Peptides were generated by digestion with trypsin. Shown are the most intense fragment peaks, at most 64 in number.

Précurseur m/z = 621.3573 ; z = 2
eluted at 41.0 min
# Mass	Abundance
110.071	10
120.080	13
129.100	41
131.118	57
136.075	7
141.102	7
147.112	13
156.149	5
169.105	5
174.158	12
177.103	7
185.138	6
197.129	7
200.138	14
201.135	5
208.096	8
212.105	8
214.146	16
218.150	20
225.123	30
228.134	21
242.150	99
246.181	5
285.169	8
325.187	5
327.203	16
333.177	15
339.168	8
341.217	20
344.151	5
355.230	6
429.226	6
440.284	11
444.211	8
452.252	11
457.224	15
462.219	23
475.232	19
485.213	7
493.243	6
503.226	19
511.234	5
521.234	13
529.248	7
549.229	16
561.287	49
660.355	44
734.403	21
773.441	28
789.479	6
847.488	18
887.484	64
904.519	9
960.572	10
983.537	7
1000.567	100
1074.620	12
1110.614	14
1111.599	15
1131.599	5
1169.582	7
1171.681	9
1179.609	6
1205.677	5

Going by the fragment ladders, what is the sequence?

From precursor m/z 621.3573 and charge 2+, the neutral mass comes to 1240.700 Da.

y ladder as read from the C-terminus, with water plus a proton (19.018) as the base:
y1 147.112: +128.094 = K
y2 218.150: +71.038 = A
y3 333.177: +115.027 = D
y4 462.219: +129.042 = E
y5 561.287: +99.068 = V
y6 660.355: +99.068 = V
y7 773.441: +113.086 = L/I
y8 887.484: +114.043 = N
y9 1000.567: +113.083 = L/I
How far from the last y ion to MH+? 241.14 = perhaps L/I + Q (order unknown)

b ions: N-terminus first, starting mass one proton (1.007):
b2 242.150: +241.143 = perhaps L/I + Q (order unknown)
b3 355.230: +113.080 = L/I

Sequence with mass gaps: [gap 241.143]LNLVVEDAK. Read L as L or I.

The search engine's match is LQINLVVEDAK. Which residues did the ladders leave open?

241.143: LQ, 241.143 by calculation
The whole peptide comes to 1240.703 Da, against 1240.700 measured.

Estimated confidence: 99%
Annotation: y1 at 147.112; y2-18 at 200.138; y2 at 218.150; b2-17 at 225.123; internal-IN at 228.134; b2 at 242.150; internal-NLV at 327.203; y3 at 333.177; internal-INL at 341.217; b3 at 355.230; internal-INLV at 440.284; y4-18 at 444.211; b4-17 at 452.252; y4 at 462.219; y5 at 561.287; y6 at 660.355; y7 at 773.441; y8 at 887.484; y9-17 at 983.537; y9 at 1000.567; y10-18 at 1110.614; y10-17 at 1111.599